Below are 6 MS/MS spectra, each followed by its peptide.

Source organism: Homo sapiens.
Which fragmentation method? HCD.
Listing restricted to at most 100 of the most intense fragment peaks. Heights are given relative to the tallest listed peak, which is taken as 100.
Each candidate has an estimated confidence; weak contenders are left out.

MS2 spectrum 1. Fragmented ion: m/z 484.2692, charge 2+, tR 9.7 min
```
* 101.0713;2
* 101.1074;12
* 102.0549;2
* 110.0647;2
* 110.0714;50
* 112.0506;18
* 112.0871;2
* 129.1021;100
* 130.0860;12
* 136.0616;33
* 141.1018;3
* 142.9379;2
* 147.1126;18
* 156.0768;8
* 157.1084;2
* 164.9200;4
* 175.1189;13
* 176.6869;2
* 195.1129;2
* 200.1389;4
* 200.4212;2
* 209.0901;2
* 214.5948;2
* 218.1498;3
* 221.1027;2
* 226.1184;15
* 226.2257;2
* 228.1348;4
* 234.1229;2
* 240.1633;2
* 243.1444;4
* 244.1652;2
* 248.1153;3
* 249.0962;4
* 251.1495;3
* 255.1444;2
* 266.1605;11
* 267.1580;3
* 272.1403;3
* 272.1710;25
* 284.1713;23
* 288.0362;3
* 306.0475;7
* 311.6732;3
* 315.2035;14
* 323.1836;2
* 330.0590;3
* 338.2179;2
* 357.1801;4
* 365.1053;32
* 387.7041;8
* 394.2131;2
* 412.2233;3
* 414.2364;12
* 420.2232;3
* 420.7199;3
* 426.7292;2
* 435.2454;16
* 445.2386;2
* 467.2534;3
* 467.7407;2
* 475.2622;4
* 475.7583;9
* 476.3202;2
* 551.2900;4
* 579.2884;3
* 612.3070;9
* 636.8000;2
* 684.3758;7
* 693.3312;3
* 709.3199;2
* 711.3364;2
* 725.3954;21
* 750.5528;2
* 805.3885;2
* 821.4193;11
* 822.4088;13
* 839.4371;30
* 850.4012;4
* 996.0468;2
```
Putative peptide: KNLEAQHK 99%
Monoisotopic mass: 966.5247 Da; Source protein: Septin-7 (SEPTIN7, Q16181); Order not shown by the fragments: E4-A5
Peak assignments:
imm(Q)	101.0713
a1	101.1074
imm(E)	102.0549
imm(H)	110.0714
y1-H2O	129.1021
y1-NH3	130.0860
y1	147.1126
b2-NH3	226.1184
b2	243.1444
y2-H2O	266.1605
y2	284.1713
b3-H2O	338.2179
y3	412.2233
y7^2	420.2232
b4-H2O	467.2534
prec-H2O^2	475.2622
prec-NH3^2	475.7583
y5	612.3070
b6	684.3758
y6	725.3954
b7	821.4193
y7-NH3	822.4088
y7	839.4371

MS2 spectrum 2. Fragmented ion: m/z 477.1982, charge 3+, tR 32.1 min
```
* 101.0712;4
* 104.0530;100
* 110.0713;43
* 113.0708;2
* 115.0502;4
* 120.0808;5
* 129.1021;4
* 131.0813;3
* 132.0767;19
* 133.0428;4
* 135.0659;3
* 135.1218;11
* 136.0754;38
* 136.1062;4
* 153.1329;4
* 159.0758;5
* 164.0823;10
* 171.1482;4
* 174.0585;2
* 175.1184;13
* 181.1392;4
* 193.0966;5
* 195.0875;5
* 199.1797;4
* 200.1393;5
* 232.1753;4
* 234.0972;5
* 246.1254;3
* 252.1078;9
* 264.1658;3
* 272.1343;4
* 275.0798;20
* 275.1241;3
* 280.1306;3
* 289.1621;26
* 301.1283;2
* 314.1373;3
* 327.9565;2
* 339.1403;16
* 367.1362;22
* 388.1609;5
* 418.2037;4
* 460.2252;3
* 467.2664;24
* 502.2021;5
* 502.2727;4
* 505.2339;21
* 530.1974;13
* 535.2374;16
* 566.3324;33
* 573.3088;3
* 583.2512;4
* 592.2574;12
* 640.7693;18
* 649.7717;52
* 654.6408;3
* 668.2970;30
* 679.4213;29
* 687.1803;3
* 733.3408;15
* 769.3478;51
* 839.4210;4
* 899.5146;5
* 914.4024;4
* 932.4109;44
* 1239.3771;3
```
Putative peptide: MN[+0.9840]GGHYTYSENR 99%
Monoisotopic mass: 1428.5728 Da; Source protein: Parkinson disease protein 7 (PARK7, Q99497); Order not shown by the fragments: none
Peak assignments:
imm(M)	104.0530
imm(H)	110.0713
internal GG	115.0502
imm(Y)	136.0754
y1	175.1184
internal GH	195.0875
internal GGH	252.1078
y2-NH3	272.1343
y2	289.1621
internal HY	301.1283
internal N[+0.9840]GGH	367.1362
y3	418.2037
y4	505.2339
y8^2	535.2374
y10-H2O^2	583.2512
y10^2	592.2574
y11-H2O^2	640.7693
y11^2	649.7717
y5	668.2970
y6	769.3478
y7-H2O	914.4024
y7	932.4109

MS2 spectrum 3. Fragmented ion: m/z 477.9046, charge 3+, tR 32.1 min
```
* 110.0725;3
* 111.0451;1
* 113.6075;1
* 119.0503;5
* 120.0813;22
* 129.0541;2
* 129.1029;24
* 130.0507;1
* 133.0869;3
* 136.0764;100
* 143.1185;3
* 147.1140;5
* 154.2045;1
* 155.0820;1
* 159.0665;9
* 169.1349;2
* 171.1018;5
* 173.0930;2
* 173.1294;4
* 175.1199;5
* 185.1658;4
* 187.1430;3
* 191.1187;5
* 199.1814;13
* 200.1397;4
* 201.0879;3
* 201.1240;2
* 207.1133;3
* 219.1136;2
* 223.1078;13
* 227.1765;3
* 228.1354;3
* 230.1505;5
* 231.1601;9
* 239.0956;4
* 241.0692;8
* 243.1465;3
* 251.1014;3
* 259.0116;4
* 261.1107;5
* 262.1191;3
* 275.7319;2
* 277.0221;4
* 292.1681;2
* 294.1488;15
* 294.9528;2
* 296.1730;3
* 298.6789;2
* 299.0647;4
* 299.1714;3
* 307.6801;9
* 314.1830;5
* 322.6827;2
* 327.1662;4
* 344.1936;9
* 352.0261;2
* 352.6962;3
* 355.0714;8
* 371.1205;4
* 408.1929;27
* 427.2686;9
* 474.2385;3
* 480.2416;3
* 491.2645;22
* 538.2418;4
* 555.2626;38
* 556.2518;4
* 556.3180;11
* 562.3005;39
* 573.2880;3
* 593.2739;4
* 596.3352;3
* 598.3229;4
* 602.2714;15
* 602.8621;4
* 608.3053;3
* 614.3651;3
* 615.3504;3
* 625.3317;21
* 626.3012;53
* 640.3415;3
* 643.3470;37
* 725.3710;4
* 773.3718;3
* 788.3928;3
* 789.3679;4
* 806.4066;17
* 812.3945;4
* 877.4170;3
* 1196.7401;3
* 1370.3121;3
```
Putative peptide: KNALESYAFNM[+15.9949]K 99%
Monoisotopic mass: 1430.6864 Da; Order not shown by the fragments: K1-N2
Peak assignments:
imm(F)	120.0813
y1-H2O	129.1029
imm(Y)	136.0764
y1	147.1140
internal AF-CO	191.1187
internal AF	219.1136
y2-CH4SO	230.1505
b2	243.1465
internal FN	262.1191
y2	294.1488
b3-H2O	296.1730
internal NAL	299.1714
b3	314.1830
y3-CH4SO	344.1936
y3	408.1929
b4	427.2686
y4-CH4SO	491.2645
y4-NH3	538.2418
y4	555.2626
b5	556.3180
y5-CH4SO	562.3005
a6	615.3504
b6-H2O	625.3317
y5	626.3012
b6	643.3470
y6-CH4SO	725.3710
b7-H2O	788.3928
y6	789.3679
b7	806.4066
y7-CH4SO	812.3945

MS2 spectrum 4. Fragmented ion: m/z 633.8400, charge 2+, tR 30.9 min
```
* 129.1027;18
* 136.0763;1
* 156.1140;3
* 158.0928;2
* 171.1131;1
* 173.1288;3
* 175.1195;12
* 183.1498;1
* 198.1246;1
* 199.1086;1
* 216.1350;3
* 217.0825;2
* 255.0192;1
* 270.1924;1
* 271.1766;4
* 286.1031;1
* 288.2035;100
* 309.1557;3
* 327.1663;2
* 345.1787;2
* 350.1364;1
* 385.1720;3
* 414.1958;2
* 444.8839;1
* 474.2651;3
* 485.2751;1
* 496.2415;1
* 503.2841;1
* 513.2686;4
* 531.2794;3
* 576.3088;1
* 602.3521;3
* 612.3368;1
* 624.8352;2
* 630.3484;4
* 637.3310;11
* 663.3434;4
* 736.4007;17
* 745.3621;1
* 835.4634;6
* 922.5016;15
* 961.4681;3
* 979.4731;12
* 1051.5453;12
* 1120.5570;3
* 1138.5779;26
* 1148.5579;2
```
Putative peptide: KSESVVYADIR 99%
Monoisotopic mass: 1265.6616 Da; Source protein: Myelin protein zero-like protein 1 (MPZL1, O95297); Order not shown by the fragments: A8-D9
Peak assignments:
imm(Y)	136.0763
y1-NH3	158.0928
y1	175.1195
b2-H2O	198.1246
b2-NH3	199.1086
b2	216.1350
internal SE	217.0825
y2-H2O	270.1924
y2-NH3	271.1766
y2	288.2035
b3-H2O	327.1663
b3	345.1787
internal YAD	350.1364
b4-H2O	414.1958
y4	474.2651
a5	503.2841
b5-H2O	513.2686
b5	531.2794
a6	602.3521
b6-H2O	612.3368
prec-H2O^2	624.8352
b6	630.3484
y5	637.3310
y6	736.4007
y7	835.4634
y8	922.5016
b9-H2O	961.4681
b9	979.4731
y9	1051.5453
y10-H2O	1120.5570
y10	1138.5779

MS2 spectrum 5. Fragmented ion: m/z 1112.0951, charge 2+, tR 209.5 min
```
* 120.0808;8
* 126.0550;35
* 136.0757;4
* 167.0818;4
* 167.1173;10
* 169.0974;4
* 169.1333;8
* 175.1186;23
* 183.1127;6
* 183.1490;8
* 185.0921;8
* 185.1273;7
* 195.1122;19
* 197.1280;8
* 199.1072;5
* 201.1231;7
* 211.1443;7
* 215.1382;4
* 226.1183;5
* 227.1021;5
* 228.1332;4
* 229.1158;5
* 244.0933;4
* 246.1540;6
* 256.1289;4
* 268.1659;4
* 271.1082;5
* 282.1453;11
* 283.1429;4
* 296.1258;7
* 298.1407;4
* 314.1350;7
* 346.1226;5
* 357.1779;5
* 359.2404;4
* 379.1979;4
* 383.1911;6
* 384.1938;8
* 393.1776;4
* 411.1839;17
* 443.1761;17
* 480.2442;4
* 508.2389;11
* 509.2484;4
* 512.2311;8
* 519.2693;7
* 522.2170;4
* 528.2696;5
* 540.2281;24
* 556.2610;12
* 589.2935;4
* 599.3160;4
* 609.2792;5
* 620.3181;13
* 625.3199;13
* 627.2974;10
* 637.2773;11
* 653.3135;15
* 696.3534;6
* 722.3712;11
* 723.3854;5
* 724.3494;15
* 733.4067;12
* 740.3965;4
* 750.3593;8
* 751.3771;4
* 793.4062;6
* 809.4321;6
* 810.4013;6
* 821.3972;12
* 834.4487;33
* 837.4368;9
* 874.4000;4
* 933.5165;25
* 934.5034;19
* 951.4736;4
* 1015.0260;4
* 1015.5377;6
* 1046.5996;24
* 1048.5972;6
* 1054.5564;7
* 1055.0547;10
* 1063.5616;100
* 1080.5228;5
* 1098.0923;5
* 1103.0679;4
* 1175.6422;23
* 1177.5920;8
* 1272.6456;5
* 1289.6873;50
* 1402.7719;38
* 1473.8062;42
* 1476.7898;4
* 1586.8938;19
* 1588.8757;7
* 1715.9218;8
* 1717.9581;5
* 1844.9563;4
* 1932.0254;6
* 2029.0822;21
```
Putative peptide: PPPSEELALNELVTLTC[+57.0215]LAR 99%
Monoisotopic mass: 2222.1617 Da; Order not shown by the fragments: none
Peak assignments:
internal PS-H2O	167.0818
a2	167.1173
y1	175.1186
internal VT-H2O	183.1127
internal PS	185.0921
internal LA	185.1273
b2	195.1122
internal TL-H2O	197.1280
internal VT	201.1231
internal TL	215.1382
internal LN	228.1332
internal NE	244.0933
y2	246.1540
internal PPS	282.1453
internal PSE-H2O	296.1258
internal PSE	314.1350
internal SEE	346.1226
internal LNE	357.1779
y3	359.2404
b4	379.1979
internal PPSE	411.1839
internal PSEE	443.1761
a5	480.2442
b5	508.2389
y4	519.2693
internal PPSEE	540.2281
internal PSEEL	556.2610
y5	620.3181
internal PSEELA	627.2974
b6	637.2773
internal PPSEEL	653.3135
a7	722.3712
y6	733.4067
b7	750.3593
a8	793.4062
b8	821.3972
y7	834.4487
y8	933.5165
y18^2	1015.0260
y9	1046.5996
y19-H2O^2	1054.5564
y19-NH3^2	1055.0547
y19^2	1063.5616
prec-H2O^2	1103.0679
y10	1175.6422
b12-H2O	1272.6456
y11	1289.6873
y12	1402.7719
y13	1473.8062
y14	1586.8938
y15	1715.9218
y16	1844.9563
y17	1932.0254
y18	2029.0822

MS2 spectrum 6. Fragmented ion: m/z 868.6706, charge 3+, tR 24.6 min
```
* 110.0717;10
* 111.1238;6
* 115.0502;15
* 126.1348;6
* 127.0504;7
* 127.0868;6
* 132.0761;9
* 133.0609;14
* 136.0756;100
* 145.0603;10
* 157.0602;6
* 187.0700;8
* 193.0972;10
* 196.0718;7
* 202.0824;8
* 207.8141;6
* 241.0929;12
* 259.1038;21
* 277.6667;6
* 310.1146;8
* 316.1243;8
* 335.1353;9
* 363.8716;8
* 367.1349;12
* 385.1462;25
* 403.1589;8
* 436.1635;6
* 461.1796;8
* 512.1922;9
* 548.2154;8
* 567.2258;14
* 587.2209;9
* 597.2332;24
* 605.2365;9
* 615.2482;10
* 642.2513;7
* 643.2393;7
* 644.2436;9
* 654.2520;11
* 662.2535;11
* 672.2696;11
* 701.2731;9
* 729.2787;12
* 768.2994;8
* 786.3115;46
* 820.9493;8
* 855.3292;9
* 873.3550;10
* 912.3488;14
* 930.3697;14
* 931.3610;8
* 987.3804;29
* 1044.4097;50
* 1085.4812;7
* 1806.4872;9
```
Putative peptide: GGSGGSYGGGSGSGGGSGGGYGGGSGGGHSGGSGGG 90%
Monoisotopic mass: 2602.9890 Da; Source protein: Keratin, type I cytoskeletal 9 (KRT9, P35527); Order not shown by the fragments: Y7-Y21, G24-S25, H29-G34
Peak assignments:
imm(H)	110.0717
b2	115.0502
internal GS-H2O	127.0504
y2	133.0609
imm(Y)	136.0756
internal GS	145.0603
b3	202.0824
b4-H2O	241.0929
b4	259.1038
b5	316.1243
internal YGGG	335.1353
b6-H2O	385.1462
b6	403.1589
b7-H2O	548.2154
y8-H2O	597.2332
b8-H2O	605.2365
y8	615.2482
b9-H2O	662.2535
y9	672.2696
y11-H2O	768.2994
y11	786.3115
y12-H2O	855.3292
y13-H2O	912.3488
y13	930.3697
y14	987.3804
y15	1044.4097